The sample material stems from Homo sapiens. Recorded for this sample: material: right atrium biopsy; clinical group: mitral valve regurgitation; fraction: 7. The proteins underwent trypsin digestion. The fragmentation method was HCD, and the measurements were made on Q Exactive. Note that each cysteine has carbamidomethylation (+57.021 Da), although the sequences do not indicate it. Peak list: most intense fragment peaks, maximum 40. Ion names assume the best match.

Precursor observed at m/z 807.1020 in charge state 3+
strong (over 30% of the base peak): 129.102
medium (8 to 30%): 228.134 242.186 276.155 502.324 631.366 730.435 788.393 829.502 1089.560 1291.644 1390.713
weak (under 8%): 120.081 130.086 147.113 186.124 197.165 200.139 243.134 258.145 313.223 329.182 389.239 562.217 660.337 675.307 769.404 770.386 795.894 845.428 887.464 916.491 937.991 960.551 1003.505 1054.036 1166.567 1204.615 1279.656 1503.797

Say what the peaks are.
147.113 is y1 +K, 276.155 is y2 +E, 389.239 is y3 +I, 502.324 is y4 +L, 631.366 is y5 +E, 730.435 is y6 +V, 829.502 is y7 +V, 960.551 is y8 +M, 1204.615 is y10 +DE, 1291.644 is y11 +S, 1390.713 is y12 +V, 1503.797 is y13 +L, 937.991 is y17 2+, 1003.505 is y18 2+ +M, 1054.036 is y19 2+ +T, 1089.560 is y20 2+ +A, 769.404 is y21 3+ +K, 242.186 is b2 +LK, 313.223 is b3 +A, 660.337 is b6 +TMD, 788.393 is b8 +AG, 916.491 is b9 +K, 795.894 is b15 2+, 845.428 is b16 2+ +V, 129.102 is y1-H2O, 130.086 is y1-NH3, 258.145 is y2-H2O, 770.386 is b8-H2O, 186.124 is GK internal, 200.139 is KA internal, 243.134 is EL internal

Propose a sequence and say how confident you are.
LKATMDAGKLVSDEMVVELIEK - 99%